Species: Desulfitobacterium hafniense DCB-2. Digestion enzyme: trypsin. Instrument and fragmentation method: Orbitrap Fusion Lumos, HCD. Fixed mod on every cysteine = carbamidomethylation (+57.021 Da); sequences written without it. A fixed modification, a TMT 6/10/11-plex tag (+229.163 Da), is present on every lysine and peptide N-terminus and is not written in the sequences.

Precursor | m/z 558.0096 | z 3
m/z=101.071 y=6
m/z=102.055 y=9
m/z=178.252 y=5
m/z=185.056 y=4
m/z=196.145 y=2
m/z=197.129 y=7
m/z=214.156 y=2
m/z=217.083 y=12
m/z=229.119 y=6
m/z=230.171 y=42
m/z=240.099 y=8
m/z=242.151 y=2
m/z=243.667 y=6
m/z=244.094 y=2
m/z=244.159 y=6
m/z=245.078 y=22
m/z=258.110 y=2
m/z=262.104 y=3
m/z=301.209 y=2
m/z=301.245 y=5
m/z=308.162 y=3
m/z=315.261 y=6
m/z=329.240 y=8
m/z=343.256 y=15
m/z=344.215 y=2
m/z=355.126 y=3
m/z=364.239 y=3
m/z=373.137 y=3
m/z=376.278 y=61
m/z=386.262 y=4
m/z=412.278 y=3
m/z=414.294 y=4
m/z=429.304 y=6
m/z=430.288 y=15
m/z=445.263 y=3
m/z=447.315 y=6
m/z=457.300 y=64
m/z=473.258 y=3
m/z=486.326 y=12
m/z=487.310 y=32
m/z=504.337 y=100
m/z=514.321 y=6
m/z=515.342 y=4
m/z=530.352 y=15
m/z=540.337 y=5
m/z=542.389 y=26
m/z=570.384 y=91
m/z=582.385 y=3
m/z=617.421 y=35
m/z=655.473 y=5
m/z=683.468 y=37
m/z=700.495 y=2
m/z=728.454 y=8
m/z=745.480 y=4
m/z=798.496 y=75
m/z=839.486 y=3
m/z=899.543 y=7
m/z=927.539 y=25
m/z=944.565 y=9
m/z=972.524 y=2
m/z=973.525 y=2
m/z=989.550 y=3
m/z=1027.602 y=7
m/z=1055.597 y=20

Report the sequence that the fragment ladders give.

Since the precursor at m/z 558.0096 has charge 3+, its neutral mass is 1671.007 Da.

For the y series, read from the C-terminus and start from water plus a proton (19.018):
y1 376.278: +357.260 = K(+229.16)
y2 504.337: +128.059 = Q
y3 617.421: +113.084 = L/I
y4 745.480: +128.059 = Q
y6 989.550: +244.070 = a gap, perhaps D + E, or M(+15.99) + P
From the end of the y ladder to the whole peptide (MH+): 682.46 = a gap, left open

The b-ion series, read from the N-terminus, with a start of 1.007 (one proton):
b1 343.256: +342.249 = L/I with the terminal +229.16
b2 457.300: +114.044 = N
b3 570.384: +113.084 = L/I
b4 683.468: +113.084 = L/I
b5 798.496: +115.028 = D
b6 927.539: +129.043 = E
b7 1055.597: +128.058 = Q
What is left from the last b ion to MH+ less water: 598.41 = a gap, left open

The sequence assigned to this spectrum is LNLLDEQIQK, and its computed mass is 1670.997 Da. Telling L from I takes more than these masses.

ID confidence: very high, 99%
Labelled peaks: 504.34: y2; 570.38: b3; 798.50: b5; 457.30: b2; 376.28: y1; 230.17: tag ion; 683.47: b4; 617.42: y3; 487.31: y2-17; 542.39: a3; 927.54: b6; 245.08: internal DE; 1055.60: b7; 343.26: b1; 217.08: internal DE-28; 486.33: y2-18; 102.06: imm E; 728.45: y4-17; 240.10: internal EQ-18; 1027.60: a7; 899.54: a6; 229.12: internal LD; 244.16: y2-17(2+); 101.07: imm Q; 315.26: a1; 429.30: a2; 655.47: a4; 745.48: y4; 373.14: internal DEQ; 355.13: internal DEQ-18; 989.55: y6; 214.16: internal QI-28; 258.11: internal EQ; 242.15: internal QI; 973.53: y6-17 isotope; 972.52: y6-17